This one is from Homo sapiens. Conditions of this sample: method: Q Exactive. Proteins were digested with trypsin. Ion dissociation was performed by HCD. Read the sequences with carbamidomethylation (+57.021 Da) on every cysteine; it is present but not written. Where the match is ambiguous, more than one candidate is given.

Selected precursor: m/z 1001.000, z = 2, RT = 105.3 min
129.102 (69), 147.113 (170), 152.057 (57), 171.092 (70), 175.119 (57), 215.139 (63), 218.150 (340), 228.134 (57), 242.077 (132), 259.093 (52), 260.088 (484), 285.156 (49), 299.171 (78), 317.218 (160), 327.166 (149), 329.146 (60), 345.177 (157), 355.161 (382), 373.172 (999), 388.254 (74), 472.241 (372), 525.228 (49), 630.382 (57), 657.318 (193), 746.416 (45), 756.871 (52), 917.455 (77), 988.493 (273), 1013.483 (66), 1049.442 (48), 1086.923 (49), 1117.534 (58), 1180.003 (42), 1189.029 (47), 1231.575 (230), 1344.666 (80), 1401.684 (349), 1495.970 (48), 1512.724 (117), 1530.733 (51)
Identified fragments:
147.113  y1
218.150  y2
317.218  y3
388.254  y4
630.382  y6
917.455  y9
988.493  y10
1117.534  y11
1231.575  y12
1344.666  y13
1401.684  y14
260.088  b2
373.172  b3
472.241  b4
657.318  b6
1013.483  b9
129.102  y1-H2O
1512.724  y15-NH3
242.077  b2-H2O
355.161  b3-H2O
345.177  a3
215.139  internal TL
228.134  internal VQ
285.156  internal VQG
299.171  internal QGL
Suggested sequence: (+43.01)-DTLVQGLNEAGDDLEAVAK
Probability: 90%
Share of listed intensity explained: 85%
Protein's organism: Homo sapiens
Precursor neutral mass: 1999.985 Da